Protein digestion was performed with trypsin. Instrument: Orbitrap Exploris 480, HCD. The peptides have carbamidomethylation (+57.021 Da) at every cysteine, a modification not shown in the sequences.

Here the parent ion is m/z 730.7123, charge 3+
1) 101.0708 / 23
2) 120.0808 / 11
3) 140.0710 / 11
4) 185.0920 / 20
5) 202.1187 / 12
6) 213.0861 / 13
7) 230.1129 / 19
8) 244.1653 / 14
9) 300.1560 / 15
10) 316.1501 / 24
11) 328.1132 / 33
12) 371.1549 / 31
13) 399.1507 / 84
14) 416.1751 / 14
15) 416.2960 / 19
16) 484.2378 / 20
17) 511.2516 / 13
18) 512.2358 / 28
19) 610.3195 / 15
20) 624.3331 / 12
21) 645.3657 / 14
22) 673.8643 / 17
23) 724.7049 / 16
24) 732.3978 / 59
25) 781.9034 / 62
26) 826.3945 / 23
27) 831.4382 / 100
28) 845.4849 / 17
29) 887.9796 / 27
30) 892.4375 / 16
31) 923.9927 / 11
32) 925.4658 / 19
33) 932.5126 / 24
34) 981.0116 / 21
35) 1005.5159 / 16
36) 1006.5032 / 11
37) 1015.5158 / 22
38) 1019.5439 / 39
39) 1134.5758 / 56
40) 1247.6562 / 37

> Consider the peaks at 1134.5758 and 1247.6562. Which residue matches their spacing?
A gap of 113.0804 fits leucine or isoleucine (L/I), residue mass 113.0841.

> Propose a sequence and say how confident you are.
QTDAIVTDVLDSSISNDLRK, probability 99%

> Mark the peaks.
831.4382 y15^2, 399.1507 b4-17, 781.9034 y14^2, 732.3978 y6, 1134.5758 y10, 1019.5439 y9, 1247.6562 y11, 328.1132 b3-17, 512.2358 b5-17, 887.9796 y16^2, 316.1501 VTD internal, 932.5126 y8, 101.0708 a1, 826.3945 b8-18, 981.0116 y18^2, 925.4658 b9-18, 230.1129 b2, 416.2960 y3, 673.8643 y12^2, 845.4849 y7, 724.7049 parent-18^3, 300.1560 DAI internal, 610.3195 b6-18, 416.1751 b4, 645.3657 y5, 511.2516 b5-18, 213.0861 b2-17, 202.1187 a2, 624.3331 y11^2

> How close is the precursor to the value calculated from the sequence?
Since the calculated m/z is 730.7131, the error works out to -1.1 ppm.